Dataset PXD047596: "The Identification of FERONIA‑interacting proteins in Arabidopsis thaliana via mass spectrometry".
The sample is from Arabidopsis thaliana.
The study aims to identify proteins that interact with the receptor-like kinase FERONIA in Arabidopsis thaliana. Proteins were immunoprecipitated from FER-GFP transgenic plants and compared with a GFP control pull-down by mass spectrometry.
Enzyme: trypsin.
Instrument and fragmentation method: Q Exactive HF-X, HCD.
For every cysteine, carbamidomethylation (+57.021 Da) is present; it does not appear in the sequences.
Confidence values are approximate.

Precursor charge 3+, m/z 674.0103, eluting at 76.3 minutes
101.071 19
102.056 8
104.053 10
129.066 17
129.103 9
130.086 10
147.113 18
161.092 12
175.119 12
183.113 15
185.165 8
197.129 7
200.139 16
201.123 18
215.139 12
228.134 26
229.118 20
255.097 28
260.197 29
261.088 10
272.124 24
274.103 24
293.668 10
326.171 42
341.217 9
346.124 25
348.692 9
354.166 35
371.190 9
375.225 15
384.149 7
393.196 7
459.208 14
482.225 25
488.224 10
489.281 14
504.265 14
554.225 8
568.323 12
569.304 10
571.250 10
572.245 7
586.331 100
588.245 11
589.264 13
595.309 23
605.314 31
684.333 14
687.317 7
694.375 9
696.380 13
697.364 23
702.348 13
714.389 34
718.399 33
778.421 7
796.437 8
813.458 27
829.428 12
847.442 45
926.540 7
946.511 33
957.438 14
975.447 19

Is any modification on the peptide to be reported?
No, there is none to report.

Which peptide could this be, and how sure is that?
QVMETLTGDVVELTEDIK
Match confidence: 0.99

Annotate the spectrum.
mz,ion
847.44,y7
718.40,y6
946.51,y8
605.31,y5
260.20,y2
228.13,b2
346.12,internal-TED
272.12,internal-GDV
274.10,internal-TGD
975.45,b9
101.07,a1
147.11,y1
200.14,a2
375.23,y3
504.27,y4
459.21,internal-LTED
957.44,b9-H2O
684.33,b6-H2O
702.35,b6
589.26,b5
829.43,y7-H2O
104.05,Imm-M
571.25,b5-H2O
130.09,y1-NH3
129.10,y1-H2O
371.19,internal-GDVV
102.06,Imm-E

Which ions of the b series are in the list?
b2, b5, b6 and b9.

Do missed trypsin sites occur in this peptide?
No, none.

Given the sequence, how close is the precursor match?
The mass error is +0.4 ppm, as the calculated m/z is 674.0100.